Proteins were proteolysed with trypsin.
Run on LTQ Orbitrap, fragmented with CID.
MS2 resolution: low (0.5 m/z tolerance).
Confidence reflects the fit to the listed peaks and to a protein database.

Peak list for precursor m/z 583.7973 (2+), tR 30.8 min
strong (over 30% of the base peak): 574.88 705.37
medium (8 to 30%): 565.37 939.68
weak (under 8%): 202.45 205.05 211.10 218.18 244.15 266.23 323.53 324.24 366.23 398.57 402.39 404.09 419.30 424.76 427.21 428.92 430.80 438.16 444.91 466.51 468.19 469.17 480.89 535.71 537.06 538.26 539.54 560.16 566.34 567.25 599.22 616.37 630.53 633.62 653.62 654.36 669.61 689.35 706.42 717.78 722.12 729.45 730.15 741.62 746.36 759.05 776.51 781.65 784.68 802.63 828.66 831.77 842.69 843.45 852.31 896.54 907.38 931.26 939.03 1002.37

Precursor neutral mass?
Using (m/z − 1.00728) × 2, the mass is 1165.580 Da.

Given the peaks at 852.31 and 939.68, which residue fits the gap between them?
Gap of 87.37 observed, consistent with residue mass 87.03 for serine (S).

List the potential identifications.
QVSFPGFADAK - confident, 99%

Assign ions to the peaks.
211.10 b2-17
218.18 y2
404.09 y4
574.88 prec-18^2
705.37 y7
706.42 y7 M+1
746.36 b7-17
852.31 y8
939.68 y9

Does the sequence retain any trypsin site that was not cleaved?
No missed cleavages.

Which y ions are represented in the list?
y2, y4, y7, y8 and y9.

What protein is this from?
Phosphoglucomutase (LNN31_01180, A0ABY6HFD0, Acetobacterium wieringae), residues 474 to 484; it is shared, with other genes numbering 2.

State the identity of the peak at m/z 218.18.
That's y2 at m/z 218.18, in other words the last 2 residues (AK), charge 1+.